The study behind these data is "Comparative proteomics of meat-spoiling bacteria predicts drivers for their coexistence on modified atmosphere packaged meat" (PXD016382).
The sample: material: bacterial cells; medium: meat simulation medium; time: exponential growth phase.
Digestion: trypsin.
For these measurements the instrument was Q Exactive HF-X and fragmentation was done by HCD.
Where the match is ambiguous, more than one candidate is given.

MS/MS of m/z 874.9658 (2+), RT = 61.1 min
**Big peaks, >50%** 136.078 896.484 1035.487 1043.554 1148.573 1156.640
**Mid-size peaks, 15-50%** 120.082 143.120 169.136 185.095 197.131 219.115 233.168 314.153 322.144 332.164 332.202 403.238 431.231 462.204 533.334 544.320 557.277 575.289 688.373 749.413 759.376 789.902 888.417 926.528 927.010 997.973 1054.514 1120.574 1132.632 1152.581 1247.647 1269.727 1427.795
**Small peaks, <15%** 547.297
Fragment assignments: 120.082 (imm. F) | 136.078 (imm. Y) | 322.144 (b3) | 462.204 (b5-H2O) | 533.334 (y5) | 575.289 (b6-H2O) | 688.373 (b7-H2O) | 749.413 (y7) | 896.484 (y8) | 1043.554 (y9) | 1156.640 (y10) | 1269.727 (y11) | 1427.795 (y13)
Proposed peptide: TGYGTILFFTDTSVVK (90%)
Molecular formula: C82H125N17O25
Calculated monoisotopic mass: 1747.9033 Da
Precursor mass error: +7.9 ppm
Intensity explained: 43%
Bond coverage: 7 of 15
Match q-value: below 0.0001
Measured neutral mass: 1747.917 Da
Order not shown by the fragments: T1-Y3, G4-T5, T10-D11, T12-K16